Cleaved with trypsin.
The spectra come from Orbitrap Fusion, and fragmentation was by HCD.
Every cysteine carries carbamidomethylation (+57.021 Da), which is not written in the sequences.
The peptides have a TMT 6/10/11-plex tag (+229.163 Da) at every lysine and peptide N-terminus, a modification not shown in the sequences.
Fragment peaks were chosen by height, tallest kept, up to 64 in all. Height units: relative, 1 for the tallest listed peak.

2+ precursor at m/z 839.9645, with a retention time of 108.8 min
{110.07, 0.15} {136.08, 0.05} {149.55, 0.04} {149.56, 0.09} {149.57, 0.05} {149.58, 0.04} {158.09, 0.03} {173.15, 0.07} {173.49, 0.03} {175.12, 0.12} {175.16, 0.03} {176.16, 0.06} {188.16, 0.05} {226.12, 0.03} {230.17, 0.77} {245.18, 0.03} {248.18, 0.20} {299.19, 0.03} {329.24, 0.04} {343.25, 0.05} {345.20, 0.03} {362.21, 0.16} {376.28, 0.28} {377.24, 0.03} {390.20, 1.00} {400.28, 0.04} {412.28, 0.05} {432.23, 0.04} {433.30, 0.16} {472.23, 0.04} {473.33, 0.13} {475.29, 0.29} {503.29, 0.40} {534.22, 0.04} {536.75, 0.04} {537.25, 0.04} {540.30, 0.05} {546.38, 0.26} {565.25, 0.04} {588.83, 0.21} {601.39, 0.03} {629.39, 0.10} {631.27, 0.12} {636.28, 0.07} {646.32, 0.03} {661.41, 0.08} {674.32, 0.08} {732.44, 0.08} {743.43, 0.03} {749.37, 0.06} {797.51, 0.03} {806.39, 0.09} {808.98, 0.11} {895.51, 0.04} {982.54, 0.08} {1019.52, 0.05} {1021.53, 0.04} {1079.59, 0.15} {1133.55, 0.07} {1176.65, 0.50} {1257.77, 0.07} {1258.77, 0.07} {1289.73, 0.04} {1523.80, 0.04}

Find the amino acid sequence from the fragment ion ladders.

The neutral mass is 1677.914 Da for the 2+ precursor at m/z 839.9645.

In the y series, reading runs from the C-terminus and begins at water plus a proton (19.018):
y1 376.28: +357.26 = K(+229.16)
y2 433.30: +57.02 = G
y3 546.38: +113.08 = L/I
y4 661.41: +115.03 = D
y5 732.44: +71.03 = A
y6 895.51: +163.07 = Y
y7 982.54: +87.03 = S
y8 1079.59: +97.05 = P
y9 1176.65: +97.06 = P
y10 1289.73: +113.08 = L/I
From the last y ion to the whole peptide (MH+): 389.19 = C(+57.02) with the terminal +229.16

b series from the N-terminal end, starting value H+ (1.007):
b1 390.20: +389.19 = C(+57.02) with the terminal +229.16
b2 503.29: +113.09 = L/I
b? 1133.55: +630.26 = residues left unassigned
Taking water and the last b ion from MH+ leaves 527.36 = residues left unassigned

The spectrum is assigned to CIPPSYADLGK, calculated mass 1677.917 Da. These steps cannot tell L from I.

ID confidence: near certain, 99%
Matched peaks: Y immonium at 136.08, whole tag at 230.17, a1 at 362.21, y1 at 376.28, b1 at 390.20, y2 at 433.30, a2 at 475.29, b2 at 503.29, int PSYAD at 534.22, y8^2+ at 540.30, y3 at 546.38, y9^2+ at 588.83, int PPSYAD at 631.27, y4 at 661.41, y5 at 732.44, y6 at 895.51, y7 at 982.54, y8 at 1079.59, b8 at 1133.55, y9 at 1176.65, y10 at 1289.73